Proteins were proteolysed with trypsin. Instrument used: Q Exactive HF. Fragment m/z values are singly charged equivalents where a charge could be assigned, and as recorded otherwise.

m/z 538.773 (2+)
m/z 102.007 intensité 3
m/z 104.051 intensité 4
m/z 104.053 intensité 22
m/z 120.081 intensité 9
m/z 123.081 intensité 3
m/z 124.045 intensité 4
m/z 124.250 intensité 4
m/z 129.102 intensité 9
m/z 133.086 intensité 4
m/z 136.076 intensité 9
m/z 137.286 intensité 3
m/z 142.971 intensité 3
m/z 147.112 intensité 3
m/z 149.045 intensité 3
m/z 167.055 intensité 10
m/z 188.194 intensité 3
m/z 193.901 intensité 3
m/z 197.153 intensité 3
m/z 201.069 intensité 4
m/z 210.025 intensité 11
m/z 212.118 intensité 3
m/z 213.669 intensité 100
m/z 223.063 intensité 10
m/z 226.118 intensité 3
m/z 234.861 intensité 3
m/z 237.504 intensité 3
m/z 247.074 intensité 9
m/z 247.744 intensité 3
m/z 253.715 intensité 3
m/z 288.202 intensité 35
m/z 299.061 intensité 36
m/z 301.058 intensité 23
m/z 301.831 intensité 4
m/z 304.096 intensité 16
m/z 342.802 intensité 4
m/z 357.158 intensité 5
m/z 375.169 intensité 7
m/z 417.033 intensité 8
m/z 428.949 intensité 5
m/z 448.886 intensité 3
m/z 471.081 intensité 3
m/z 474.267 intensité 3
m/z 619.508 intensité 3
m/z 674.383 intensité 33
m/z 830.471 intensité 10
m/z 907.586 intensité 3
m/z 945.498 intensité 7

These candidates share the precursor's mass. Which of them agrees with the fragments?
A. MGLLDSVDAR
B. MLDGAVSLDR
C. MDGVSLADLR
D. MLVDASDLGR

Chosen: C (MDGVSLADLR).

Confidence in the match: very high, 99%
Ions assigned:
104.053 imm(M)
247.074 b2+
288.202 y2+
304.096 b3+
474.267 y4+
674.383 y6+
830.471 y8+
945.498 y9+